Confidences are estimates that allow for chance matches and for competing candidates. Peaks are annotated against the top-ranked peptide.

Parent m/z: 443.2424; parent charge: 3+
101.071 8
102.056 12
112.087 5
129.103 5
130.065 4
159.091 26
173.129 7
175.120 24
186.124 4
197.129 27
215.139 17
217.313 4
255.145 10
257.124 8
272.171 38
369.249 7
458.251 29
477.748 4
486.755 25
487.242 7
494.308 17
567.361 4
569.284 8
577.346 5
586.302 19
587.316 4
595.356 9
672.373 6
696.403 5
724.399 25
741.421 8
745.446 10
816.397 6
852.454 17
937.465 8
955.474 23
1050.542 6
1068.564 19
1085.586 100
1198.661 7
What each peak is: Q immonium (101.071) | a1 (102.056) | R-NH3 immonium (112.087) | W immonium (159.091) | y1 (175.120) | a2 (215.139) | y2-NH3 (255.145) | y2 (272.171) | y3 (458.251) | y7-H2O++ (477.748) | y7++ (486.755) | b4-H2O (494.308) | y4-NH3 (569.284) | y4 (586.302) | b5-H2O (595.356) | b6-H2O (724.399) | y6 (816.397) | b7-H2O (852.454) | y7-NH3 (955.474) | y8-NH3 (1068.564) | y8 (1085.586) | y9 (1198.661)
Best candidate: EILRTEQWPR (0.99)
Chemical formula: C59H94N18O17 | Theoretical neutral mass: 1326.7044 Da | Error: +0.7 ppm | Intensity explained: 78% | Bonds covered: 8 of 9 | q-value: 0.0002 | From protein: Prostate tumor-overexpressed gene 1 protein (PTOV1, Q86YD1) | Measured neutral mass: 1326.705 Da | Order not shown by the fragments: T5-E6

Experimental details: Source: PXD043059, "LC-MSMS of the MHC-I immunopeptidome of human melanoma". Biological source: Homo sapiens. The analysis was done without digesting the sample with a protease. Measured on orbitrap.